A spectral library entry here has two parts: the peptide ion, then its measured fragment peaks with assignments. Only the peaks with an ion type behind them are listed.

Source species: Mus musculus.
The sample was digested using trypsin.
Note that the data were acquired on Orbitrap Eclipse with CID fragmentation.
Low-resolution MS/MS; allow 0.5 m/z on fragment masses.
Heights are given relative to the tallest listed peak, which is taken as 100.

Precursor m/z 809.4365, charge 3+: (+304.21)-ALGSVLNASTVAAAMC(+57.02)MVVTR
276.21 10 y2
375.26 19 y3
376.21 5 b1
474.13 10 y4
650.35 41 b11-H2O++
659.55 11 b11++
695.15 45 b12++
730.59 43 b13++
732.42 7 b5
765.25 15 y6
766.43 23 b14++
831.67 16 b15++
896.38 24 y7
911.55 7 b16++
967.41 21 y8
968.37 14 y8 iso1
977.06 10 b17++
1026.93 100 b18++
1038.44 17 y9
1039.44 10 y9 iso1
1076.40 49 b19++
1109.44 17 y10
1126.79 14 b20++
1317.74 6 b11
1318.70 5 b11 iso1
Confidence in the match: 0.99

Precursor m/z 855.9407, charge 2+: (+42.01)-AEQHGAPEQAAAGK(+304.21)
451.46 3 y1
480.22 2 a4
508.37 19 y2 or b4
565.35 22 b5
579.38 9 y3
608.33 5 a6
619.22 2 b6-NH3
636.32 44 b6
650.51 8 y4
670.77 17 y11++
721.43 8 y5
726.17 13 y12-H2O++
734.93 4 y12++
799.40 4 y13++
831.62 2 y6-H2O
832.57 6 y6-NH3
847.00 4 parent-H2O++
978.54 2 y7
990.47 5 b9
1057.52 3 y8-H2O
1061.40 8 b10
1075.69 100 y8
1132.48 7 b11
1146.58 10 y9
1203.55 39 y10 or b12
1260.40 2 b13
1340.72 2 y11
Confidence in the match: 0.99